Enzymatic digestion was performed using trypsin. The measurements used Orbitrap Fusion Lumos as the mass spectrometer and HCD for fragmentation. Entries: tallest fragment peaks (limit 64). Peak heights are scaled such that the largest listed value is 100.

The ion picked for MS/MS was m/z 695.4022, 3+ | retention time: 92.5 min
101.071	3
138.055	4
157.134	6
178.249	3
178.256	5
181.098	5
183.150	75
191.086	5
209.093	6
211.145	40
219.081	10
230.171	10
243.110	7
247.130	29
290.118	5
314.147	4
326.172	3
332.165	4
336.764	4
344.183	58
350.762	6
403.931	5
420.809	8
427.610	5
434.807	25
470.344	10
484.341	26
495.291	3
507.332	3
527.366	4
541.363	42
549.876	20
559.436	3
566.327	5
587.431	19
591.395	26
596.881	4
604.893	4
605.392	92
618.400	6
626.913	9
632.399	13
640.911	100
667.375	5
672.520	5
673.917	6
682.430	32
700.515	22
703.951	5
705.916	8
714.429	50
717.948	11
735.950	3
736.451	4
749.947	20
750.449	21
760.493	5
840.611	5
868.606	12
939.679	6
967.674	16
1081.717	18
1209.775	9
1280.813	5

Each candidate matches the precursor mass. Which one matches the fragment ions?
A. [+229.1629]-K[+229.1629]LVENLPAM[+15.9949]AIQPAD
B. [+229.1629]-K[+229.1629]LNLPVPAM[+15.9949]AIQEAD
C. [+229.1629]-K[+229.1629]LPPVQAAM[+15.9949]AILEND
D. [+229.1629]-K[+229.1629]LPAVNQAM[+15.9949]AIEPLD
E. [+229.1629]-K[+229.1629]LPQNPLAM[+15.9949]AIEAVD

D

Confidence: secure
Matched peaks: 101.071 -> imm(Q), 183.150 -> internal LP-28, 191.086 -> internal AM[+15.9949]-28, 211.145 -> internal LP, 219.081 -> internal AM[+15.9949], 230.171 -> cleaved tag, 243.110 -> internal NQ, 247.130 -> y(2), 290.118 -> internal AM[+15.9949]A, 314.147 -> internal NQA, 326.172 -> y(3)-18, 332.165 -> internal M[+15.9949]AI, 344.183 -> y(3), 350.762 -> b(2)^2+, 434.807 -> b(4)^2+, 484.341 -> b(5)^2+, 541.363 -> b(6)^2+, 559.436 -> a(1), 587.431 -> b(1), 596.881 -> b(7)-17^2+, 605.392 -> b(7)^2+, 632.399 -> b(8)-17^2+, 640.911 -> b(8)^2+, 672.520 -> a(2), 700.515 -> b(2), 705.916 -> b(9)-17^2+, 714.429 -> b(9)^2+, 749.947 -> b(10)^2+, 750.449 -> b(10)^2+ isotope, 840.611 -> a(4), 868.606 -> b(4), 939.679 -> a(5), 967.674 -> b(5), 1081.717 -> b(6), 1209.775 -> b(7), 1280.813 -> b(8)